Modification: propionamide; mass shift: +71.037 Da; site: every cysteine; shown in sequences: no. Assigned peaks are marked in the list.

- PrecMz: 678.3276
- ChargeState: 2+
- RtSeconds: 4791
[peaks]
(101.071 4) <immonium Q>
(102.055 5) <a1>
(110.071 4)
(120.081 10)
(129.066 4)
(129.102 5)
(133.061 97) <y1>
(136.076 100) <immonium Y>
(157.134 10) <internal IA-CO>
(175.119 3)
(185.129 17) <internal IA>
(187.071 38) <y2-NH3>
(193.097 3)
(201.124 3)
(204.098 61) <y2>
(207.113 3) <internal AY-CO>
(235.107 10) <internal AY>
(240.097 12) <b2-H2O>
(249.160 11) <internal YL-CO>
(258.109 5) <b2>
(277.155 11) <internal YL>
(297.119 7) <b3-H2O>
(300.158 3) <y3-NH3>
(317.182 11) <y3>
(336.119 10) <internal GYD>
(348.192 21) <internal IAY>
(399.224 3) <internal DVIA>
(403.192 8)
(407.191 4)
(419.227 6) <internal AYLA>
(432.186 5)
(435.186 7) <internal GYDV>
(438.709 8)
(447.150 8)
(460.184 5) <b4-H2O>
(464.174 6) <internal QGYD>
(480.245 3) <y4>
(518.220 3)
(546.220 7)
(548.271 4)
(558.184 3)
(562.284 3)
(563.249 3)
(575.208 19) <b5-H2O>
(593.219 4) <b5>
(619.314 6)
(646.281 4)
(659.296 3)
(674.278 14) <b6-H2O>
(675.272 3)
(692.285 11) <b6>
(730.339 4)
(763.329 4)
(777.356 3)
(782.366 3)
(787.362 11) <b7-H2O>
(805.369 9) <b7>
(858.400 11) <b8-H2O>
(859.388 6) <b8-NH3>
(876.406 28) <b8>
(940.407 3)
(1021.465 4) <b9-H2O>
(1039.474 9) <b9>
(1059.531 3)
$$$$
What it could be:
* EQGYDVIAYLAN (prob. 0.99)
Molecular formula: C61H90N14O21
Monoisotopic mass: 1354.6405 Da
Error: +0.1 ppm
Bonds covered: 8 of 11
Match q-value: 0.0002
From protein: Argininosuccinate synthase (ASS1, P14568)
Protein's organism: Bos taurus
Specificity: one end was not made by the enzyme
Residues whose order the peaks leave open: E1-Q2, G3-D5

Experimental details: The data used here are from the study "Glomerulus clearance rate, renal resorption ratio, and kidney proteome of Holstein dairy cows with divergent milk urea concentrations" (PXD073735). In terms of species, the sample is from Bos taurus. Sample conditions: strain: German Holstein; material: kidney cortex and medulla; medium: total mixed ration, 15% crude protein. Proteins were cut into peptides with trypsin. Acquisition instrument: Q Exactive HF.